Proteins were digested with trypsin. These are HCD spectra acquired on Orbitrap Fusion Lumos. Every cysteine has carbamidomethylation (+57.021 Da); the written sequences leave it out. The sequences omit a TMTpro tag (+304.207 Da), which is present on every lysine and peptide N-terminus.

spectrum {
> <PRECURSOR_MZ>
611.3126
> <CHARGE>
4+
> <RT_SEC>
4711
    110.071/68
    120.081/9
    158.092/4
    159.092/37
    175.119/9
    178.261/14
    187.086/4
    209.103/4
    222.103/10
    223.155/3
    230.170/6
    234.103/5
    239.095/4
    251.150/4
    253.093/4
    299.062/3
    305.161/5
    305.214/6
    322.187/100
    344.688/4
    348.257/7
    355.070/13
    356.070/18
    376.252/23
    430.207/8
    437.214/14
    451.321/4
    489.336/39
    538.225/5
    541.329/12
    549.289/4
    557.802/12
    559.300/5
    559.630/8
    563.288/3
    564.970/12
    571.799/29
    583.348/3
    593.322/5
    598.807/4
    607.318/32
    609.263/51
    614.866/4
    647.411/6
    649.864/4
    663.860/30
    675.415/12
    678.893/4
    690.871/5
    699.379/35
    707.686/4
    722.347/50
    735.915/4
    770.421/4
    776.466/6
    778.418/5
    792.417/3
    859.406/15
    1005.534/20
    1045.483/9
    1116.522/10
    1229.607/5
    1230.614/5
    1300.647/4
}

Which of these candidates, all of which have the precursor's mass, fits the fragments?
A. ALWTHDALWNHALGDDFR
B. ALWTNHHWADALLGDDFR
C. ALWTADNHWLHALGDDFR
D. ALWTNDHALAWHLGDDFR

D.

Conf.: firm, 99%
Ion assignments:
110.071 → imm(H)
120.081 → imm(F)
158.092 → y1-NH3
159.092 → imm(W)
175.119 → y1
209.103 → int HA
223.155 → int HL-CO
251.150 → int HL
253.093 → int DH
305.161 → y2-NH3
305.214 → cleaved tag
322.187 → y2
348.257 → a1
376.252 → b1
430.207 → y7^2
437.214 → y3
489.336 → b2
563.288 → b7-NH3^2
571.799 → b7^2
598.807 → b8-NH3^2
607.318 → b8^2
609.263 → y5
663.860 → b9^2
675.415 → b3
690.871 → b10-NH3^2
699.379 → b10^2
707.686 → b16^3
722.347 → y6
776.466 → b4
792.417 → b11^2
859.406 → y7
1005.534 → b6
1045.483 → y8
1116.522 → y9
1229.607 → y10
1230.614 → y10 13C
1300.647 → y11